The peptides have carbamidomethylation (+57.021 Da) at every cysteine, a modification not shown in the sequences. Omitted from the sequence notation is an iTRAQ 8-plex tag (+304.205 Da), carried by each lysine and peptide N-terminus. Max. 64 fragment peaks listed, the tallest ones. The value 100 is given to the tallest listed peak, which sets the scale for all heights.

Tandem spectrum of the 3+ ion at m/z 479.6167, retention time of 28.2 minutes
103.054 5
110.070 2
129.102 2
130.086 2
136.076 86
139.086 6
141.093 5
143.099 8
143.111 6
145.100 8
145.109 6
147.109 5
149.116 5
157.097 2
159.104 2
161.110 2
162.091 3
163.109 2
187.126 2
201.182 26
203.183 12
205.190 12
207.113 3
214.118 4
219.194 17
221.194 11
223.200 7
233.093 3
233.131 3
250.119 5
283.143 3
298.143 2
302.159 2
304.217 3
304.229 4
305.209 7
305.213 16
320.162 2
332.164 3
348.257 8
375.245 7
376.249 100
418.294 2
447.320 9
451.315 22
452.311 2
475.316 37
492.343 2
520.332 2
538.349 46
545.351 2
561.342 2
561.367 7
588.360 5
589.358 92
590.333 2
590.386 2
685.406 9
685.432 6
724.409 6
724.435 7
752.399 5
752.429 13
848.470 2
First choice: AVNYFSK
Match confidence: 99%
Elemental formula: C53[13C]14H105N15[15N]2O17 | Calculated monoisotopic mass: 1435.8285 Da | Precursor mass error: -0.1 ppm | Bond coverage: 6 of 6 | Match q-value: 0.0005 | Source protein: Clathrin heavy chain (CLTC, A0ABI7Z5T9) | Protein positions: 1435-1441 | Measured neutral mass: 1435.828 Da | Stretches of unproven order: none
Interpreted peaks:
451.315 y1 +K
538.349 y2 +S
685.406 y3 +F
848.470 y4 +Y
376.249 b1 +A
475.316 b2 +V
589.358 b3 +N
752.429 b4 +Y
520.332 y2-H2O
348.257 a1
447.320 a2
561.367 a3
214.118 VN internal
136.076 imm Y
305.213 cleaved tag

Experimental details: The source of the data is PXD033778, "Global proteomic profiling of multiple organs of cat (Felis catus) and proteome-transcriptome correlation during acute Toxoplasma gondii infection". Origin (species): Felis catus. Sample details: time: 7 days post-infection. The peptides come from proteins digested with trypsin. Measurements were performed with TripleTOF 5600 as the instrument.